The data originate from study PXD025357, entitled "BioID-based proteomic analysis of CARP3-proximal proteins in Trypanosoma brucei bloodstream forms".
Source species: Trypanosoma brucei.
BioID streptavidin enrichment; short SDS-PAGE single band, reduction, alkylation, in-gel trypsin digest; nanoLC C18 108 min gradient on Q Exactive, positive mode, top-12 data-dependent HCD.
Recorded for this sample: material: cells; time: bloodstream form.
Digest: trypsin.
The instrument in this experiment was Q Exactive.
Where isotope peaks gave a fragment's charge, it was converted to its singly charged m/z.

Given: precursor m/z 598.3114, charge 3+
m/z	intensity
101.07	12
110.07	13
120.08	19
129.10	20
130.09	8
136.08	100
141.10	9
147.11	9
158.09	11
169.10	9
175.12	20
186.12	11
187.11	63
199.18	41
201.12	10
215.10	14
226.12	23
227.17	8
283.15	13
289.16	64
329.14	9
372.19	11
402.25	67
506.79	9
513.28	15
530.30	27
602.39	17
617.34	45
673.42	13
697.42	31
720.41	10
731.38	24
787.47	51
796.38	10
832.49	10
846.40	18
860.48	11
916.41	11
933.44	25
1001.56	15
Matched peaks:
| m/z | ion |
|---|---|
| 101.07 | immonium Q |
| 136.08 | immonium Y |
| 158.09 | y1-NH3 |
| 175.12 | y1 |
| 199.18 | a2 |
| 227.17 | b2 |
| 289.16 | y3 |
| 372.19 | int. GK(cam)E |
| 402.25 | y4 |
| 513.28 | y5-NH3 |
| 530.30 | y5 |
| 617.34 | y6 |
| 697.42 | b6 |
| 731.38 | y7 |
| 832.49 | a7 |
| 846.40 | y8 |
| 860.48 | b7 |
| 916.41 | y9-NH3 |
| 933.44 | y9 |
Best candidate: LLGK(cam)EVYSDNSQLGGR, probability 65%; LLGKE(cam)VYSDNSQLGGR, probability 5%; something unlisted, probability 30%
Neutral mass: 1791.912 Da